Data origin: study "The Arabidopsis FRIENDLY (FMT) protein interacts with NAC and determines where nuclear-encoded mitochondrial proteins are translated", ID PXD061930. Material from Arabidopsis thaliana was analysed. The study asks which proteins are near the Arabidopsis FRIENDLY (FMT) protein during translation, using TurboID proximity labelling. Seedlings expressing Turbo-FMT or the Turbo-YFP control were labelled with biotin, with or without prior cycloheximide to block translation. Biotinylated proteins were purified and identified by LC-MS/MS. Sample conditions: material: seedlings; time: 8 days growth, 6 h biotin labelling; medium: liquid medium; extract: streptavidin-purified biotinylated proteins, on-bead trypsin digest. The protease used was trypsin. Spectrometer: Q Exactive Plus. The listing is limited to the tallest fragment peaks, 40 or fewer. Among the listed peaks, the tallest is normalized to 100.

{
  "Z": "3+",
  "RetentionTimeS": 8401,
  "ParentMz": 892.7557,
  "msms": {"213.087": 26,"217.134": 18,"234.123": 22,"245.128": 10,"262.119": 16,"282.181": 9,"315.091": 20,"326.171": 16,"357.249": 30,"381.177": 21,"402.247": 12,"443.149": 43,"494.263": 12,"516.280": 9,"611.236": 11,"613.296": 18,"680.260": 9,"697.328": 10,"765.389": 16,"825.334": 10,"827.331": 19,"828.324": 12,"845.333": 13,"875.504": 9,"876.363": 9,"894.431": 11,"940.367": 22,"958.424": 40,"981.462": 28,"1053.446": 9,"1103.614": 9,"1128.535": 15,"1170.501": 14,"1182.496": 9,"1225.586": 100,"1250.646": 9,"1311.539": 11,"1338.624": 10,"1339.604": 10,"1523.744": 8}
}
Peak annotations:
981.46  y17(2+)
940.37  y8
1311.54  y11
825.33  y7
697.33  b7-H2O
1338.62  prec(2+)
1182.50  y10
1053.45  y9
876.36  y8-CH4SO
ID: ENEASLAVLPDLLEELDSM[Oxidation]SEEAR (confidence 0.90)
Calculated mass: 2675.2484 Da | Matched intensity: 17% | Cleavages seen: 6 of 23 | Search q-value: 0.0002 | Measured neutral mass: 2675.245 Da | Order taken from the database: E1-A7, V8-L13, S18-R24